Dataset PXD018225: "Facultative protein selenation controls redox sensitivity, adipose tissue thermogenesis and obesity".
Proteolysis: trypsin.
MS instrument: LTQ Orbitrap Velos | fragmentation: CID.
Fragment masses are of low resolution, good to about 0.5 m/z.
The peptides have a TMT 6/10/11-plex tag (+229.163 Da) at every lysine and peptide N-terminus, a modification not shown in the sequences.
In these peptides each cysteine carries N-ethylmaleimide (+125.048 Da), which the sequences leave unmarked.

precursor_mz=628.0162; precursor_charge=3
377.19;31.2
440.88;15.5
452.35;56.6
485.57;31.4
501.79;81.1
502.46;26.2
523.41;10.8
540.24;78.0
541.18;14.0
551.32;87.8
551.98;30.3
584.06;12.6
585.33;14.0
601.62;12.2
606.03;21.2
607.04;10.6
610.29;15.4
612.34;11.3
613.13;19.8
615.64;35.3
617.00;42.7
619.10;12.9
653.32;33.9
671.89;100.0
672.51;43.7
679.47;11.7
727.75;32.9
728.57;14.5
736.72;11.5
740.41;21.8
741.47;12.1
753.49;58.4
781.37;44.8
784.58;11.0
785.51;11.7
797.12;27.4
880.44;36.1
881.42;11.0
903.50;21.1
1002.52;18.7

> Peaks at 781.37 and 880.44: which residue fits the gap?
gap=99.07; residue=valine (V); residue mass=99.07

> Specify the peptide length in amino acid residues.
14 residues in total.

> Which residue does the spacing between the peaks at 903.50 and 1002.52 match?
Difference 99.02, in line with valine (V) (residue mass 99.07).

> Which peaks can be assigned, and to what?
y3 377.19, y4 540.24, y5 653.32, y6 781.37, y7 880.44, y7²⁺ 440.88, b5 740.41, b6 903.50, b7 1002.52, b7²⁺ 501.79, b8²⁺ 551.32, b9²⁺ 615.64, b10²⁺ 671.89, b11²⁺ 753.49, b12²⁺ 797.12, y4 isotope 541.18, b5 isotope 741.47, y7 isotope 881.42

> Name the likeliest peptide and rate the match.
#1 VLSPNYVVQLYSDR - 99%